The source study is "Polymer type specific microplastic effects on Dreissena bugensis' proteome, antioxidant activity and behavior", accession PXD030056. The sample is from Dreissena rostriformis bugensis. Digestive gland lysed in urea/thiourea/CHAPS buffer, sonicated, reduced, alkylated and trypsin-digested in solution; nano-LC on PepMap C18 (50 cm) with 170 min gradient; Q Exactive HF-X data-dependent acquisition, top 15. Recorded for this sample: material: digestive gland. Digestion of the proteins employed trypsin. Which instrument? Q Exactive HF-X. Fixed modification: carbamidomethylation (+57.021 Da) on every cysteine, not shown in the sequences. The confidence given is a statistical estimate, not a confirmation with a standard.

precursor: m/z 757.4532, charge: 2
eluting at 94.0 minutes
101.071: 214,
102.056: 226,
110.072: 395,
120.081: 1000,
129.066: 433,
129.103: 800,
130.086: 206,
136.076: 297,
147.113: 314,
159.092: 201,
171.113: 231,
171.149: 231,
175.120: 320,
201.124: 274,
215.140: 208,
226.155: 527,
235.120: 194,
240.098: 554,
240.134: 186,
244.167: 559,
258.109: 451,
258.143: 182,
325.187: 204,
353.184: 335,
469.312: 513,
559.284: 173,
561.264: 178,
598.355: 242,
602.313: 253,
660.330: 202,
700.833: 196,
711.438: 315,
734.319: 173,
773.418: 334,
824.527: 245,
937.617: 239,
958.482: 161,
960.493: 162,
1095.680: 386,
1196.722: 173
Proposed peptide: IGFTGTLLIEPKPK
Probability: 99%
Lower-ranked matches: none
Theoretical neutral mass: 1512.8916 Da; Mass error: +0.2 ppm; Source protein: Xylose isomerase (DPMN_174954, A0A9D4E4B6); Position in protein: 248-261; Neutral mass: 1512.892 Da
Peak labels:
120.08 imm. F
129.10 y1-H2O
244.17 y2
226.16 y2-H2O
469.31 y4
1095.68 y10
711.44 y6
147.11 y1
824.53 y7
598.36 y5
937.62 y8
171.11 b2
102.06 imm. E
130.09 y1-NH3
1196.72 y11
559.28 b6-H2O